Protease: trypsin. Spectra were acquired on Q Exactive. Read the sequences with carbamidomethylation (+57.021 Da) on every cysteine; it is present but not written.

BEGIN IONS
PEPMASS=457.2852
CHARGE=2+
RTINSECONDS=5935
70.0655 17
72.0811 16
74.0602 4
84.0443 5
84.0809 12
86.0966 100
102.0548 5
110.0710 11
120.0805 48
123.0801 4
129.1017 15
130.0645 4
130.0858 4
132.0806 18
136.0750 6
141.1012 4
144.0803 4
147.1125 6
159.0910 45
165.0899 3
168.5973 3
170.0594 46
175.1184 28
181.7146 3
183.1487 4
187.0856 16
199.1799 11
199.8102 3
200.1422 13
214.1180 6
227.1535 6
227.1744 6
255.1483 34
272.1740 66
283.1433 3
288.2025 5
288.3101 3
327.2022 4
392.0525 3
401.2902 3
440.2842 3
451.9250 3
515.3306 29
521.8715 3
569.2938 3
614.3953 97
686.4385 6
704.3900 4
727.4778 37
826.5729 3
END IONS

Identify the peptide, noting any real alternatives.
WLVNLLR
Probability correct: 0.99
Other candidates: none found

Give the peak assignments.
y1 at 175.1184 | y2 at 288.2025 | y3 at 401.2902 | y4 at 515.3306 | y5 at 614.3953 | y6 at 727.4778 | a2 at 272.1740 | int. LL-CO at 199.1799 | int. VN at 214.1180 | int. LL at 227.1744 | int. LVN at 327.2022 | int. LVNL at 440.2842 | imm. V at 72.0811 | imm. L/I at 86.0966 | imm. W at 159.0910